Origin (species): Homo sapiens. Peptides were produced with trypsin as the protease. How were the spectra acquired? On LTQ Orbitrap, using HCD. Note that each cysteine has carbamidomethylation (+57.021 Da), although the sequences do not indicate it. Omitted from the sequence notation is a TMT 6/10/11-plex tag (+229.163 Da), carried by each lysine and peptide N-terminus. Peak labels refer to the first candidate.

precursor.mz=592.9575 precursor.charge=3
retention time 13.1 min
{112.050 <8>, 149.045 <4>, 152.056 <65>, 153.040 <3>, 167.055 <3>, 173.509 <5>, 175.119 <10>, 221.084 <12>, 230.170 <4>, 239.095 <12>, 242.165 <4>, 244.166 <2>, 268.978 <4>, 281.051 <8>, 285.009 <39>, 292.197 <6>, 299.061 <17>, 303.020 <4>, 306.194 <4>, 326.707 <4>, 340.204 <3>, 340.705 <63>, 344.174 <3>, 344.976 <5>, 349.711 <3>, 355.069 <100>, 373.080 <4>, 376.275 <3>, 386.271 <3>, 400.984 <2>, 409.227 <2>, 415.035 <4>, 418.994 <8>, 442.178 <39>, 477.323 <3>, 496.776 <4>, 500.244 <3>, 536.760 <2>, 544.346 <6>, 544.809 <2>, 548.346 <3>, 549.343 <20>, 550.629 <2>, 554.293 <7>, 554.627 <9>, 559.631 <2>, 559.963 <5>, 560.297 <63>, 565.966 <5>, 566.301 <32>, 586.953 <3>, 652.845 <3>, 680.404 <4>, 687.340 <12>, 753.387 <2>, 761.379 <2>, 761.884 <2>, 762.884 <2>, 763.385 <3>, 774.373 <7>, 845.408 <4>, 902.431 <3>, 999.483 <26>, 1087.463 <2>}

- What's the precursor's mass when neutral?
  (m/z − 1.00728) × 3 = 1775.851 Da.

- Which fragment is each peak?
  [(175.119, "y1"), (687.340, "y6"), (344.174, "y6^2"), (774.373, "y7"), (845.408, "y8"), (902.431, "y9"), (999.483, "y10"), (500.244, "y10^2"), (386.271, "b1"), (242.165, "b2^2"), (306.194, "b3^2"), (680.404, "b4-98"), (340.705, "b4-98^2"), (496.776, "b8-98^2"), (536.760, "b8-18^2"), (652.845, "b11-98^2"), (560.297, "parent-98^3"), (586.953, "parent-18^3"), (230.170, "tag ion")]

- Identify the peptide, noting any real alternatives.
  RPQS(+79.97)PGASPSQAER (confidence 99%)

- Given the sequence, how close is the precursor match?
  Calc. m/z 592.9579, error -0.7 ppm.